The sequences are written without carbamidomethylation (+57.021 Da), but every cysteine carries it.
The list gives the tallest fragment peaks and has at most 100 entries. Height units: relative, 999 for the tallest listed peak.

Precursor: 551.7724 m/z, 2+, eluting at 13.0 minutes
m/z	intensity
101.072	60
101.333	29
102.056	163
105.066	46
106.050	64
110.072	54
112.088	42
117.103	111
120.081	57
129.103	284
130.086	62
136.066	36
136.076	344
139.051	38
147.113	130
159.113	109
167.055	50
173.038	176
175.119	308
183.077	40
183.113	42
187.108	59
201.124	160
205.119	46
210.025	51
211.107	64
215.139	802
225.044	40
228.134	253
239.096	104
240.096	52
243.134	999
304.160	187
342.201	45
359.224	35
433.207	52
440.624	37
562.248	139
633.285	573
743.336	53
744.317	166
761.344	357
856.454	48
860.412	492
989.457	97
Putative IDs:
1. LEVQAEEER	confident
Modified residues: none
Theoretical neutral mass: 1101.5302 Da
Share of listed intensity explained: 67%
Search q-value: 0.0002
From protein: Pinin (PNN, Q9H307)
Stretches of unproven order: none
Matched peaks:
ion	m/z
b(2)	243.134
a(2)	215.139
y(5)	633.285
y(7)	860.412
y(6)	761.344
y(1)	175.119
internal VQ	228.134
y(2)	304.160
y(6)-NH3	744.317
imm(E)	102.056
y(4)	562.248
y(8)	989.457
imm(Q)	101.072
y(6)-H2O	743.336
y(3)	433.207
b(3)	342.201
imm(R-NH3)	112.088

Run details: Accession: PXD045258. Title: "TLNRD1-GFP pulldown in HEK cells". Sample organism: Homo sapiens. Experimental condition: strain: HEK293T; material: cell lysate; genotype: transient expression of GFP; treatment: GFP bait (control); medium: DMEM with 10% fetal bovine serum; extract: GFP-Trap pulldown. Proteins were digested with trypsin. Instrument = Orbitrap Fusion Lumos; fragmentation = HCD.